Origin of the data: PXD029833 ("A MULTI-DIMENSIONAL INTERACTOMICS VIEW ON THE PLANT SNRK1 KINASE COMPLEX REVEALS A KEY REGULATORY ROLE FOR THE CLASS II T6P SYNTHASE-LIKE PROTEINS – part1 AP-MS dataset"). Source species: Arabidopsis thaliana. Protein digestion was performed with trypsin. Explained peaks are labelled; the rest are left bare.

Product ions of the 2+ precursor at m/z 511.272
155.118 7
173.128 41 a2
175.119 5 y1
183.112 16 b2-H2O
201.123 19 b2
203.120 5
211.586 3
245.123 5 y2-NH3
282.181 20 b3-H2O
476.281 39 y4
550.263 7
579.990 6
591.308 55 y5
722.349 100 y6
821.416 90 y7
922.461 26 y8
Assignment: VTVMDTLSR (prob. 99%)
Mods: none; Chemical formula: C42H76N12O15S; Theoretical neutral mass: 1020.5274 Da; Explained intensity: 94%; Bond coverage: 6 of 8; Order taken from the database: T6-S8